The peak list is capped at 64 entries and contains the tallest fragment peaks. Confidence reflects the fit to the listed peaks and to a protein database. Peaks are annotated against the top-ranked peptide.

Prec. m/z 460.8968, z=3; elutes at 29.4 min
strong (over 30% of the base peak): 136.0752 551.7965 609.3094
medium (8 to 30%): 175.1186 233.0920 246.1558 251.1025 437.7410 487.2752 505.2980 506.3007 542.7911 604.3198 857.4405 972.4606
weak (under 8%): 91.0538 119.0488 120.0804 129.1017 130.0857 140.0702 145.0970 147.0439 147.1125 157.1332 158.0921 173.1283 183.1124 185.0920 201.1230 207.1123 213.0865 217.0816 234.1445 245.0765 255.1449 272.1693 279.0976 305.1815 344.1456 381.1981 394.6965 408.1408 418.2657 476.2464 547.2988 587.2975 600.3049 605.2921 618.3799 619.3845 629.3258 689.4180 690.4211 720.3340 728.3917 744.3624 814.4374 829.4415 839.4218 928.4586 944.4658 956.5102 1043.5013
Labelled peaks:
* 609.3094 = y10++
* 136.0752 = imm. Y
* 551.7965 = y9++
* 246.1558 = y2
* 487.2752 = y8++
* 437.7410 = y7++
* 857.4405 = y7-NH3
* 542.7911 = y9-H2O++
* 175.1186 = y1
* 251.1025 = a2
* 605.2921 = y5
* 279.0976 = b2
* 600.3049 = y10-H2O++
* 245.0765 = DE internal
* 744.3624 = y6-NH3
* 476.2464 = y4
* 217.0816 = DE-CO internal
* 381.1981 = y6++
* 158.0921 = y1-NH3
* 344.1456 = DEV internal
* 408.1408 = b3
* 956.5102 = y8-NH3
Suggested sequence: YDEVLRETEAR - 99%
Theoretical neutral mass: 1379.6681 Da; Intensity explained: 71%; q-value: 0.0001; Protein's organism: Pisum sativum; Measured neutral mass: 1379.669 Da
Apparently also in the isolation window: ETALSIASK [z=2] - y1 147.1125, y2 234.1445, y3 305.1815, y4 418.2657, y5 505.2980, y6 618.3799, y7 689.4180

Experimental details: The analysed material came from Lathyrus oleraceus. Conditions of this sample: material: chloroplast membrane fraction; extract: sucrose gradient membrane fraction, in-gel tryptic digest. For digestion, trypsin was used. Note that the instrument was Orbitrap Eclipse.